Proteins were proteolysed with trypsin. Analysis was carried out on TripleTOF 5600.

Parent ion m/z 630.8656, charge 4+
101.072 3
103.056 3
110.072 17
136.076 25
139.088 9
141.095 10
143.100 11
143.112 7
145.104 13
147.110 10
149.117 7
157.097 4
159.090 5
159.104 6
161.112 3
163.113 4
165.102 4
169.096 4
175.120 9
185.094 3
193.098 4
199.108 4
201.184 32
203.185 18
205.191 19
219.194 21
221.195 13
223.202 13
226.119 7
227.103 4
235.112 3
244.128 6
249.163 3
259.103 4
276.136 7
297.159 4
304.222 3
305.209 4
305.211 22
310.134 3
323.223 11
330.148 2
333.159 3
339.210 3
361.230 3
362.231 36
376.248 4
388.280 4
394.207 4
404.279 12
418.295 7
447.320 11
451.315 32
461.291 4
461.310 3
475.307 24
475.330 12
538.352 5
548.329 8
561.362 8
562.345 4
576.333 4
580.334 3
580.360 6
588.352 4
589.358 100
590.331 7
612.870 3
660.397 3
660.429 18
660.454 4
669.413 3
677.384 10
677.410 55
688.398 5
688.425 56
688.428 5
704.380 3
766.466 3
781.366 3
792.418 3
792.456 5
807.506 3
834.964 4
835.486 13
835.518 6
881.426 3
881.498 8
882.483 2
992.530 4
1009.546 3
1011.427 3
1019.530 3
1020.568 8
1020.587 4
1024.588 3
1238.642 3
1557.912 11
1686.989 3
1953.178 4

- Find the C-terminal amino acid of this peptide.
  Lysine (K).

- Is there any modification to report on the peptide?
  Yes, modified as follows: an iTRAQ 8-plex tag on the N-terminus, an iTRAQ 8-plex tag on K10 and an iTRAQ 8-plex tag on K14.

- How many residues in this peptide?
  14 residues in total.

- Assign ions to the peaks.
  y(1) = 451.32, y(2) = 580.36, y(3) = 677.41, y(3)²⁺ = 339.21, y(5)²⁺ = 612.87, y(6)²⁺ = 669.41, y(8) = 1557.91, b(1) = 362.23, b(3) = 589.36, b(4) = 688.43, b(5) = 835.49, b(7) = 1020.59, y(2)-H2O = 562.35, y(9)-NH3²⁺ = 834.96, a(2) = 447.32, a(3) = 561.36, a(4) = 660.43, immonium Q = 101.07, immonium Y = 136.08, tag ion = 305.21

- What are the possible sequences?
  [iTRAQ8plex]-GINVFQGYLK[iTRAQ8plex]DPEK[iTRAQ8plex] (firm, 99%)

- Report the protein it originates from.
  Long-chain-fatty-acid--CoA ligase (ACSL5, A0ABI7W132), residues 550 to 563.

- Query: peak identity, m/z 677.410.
  The peak at m/z 677.410 is y(3): the last 3 residues (PEK), charge 1+.

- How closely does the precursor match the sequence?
  theoretical_mz=630.8702; error=-7.2 ppm.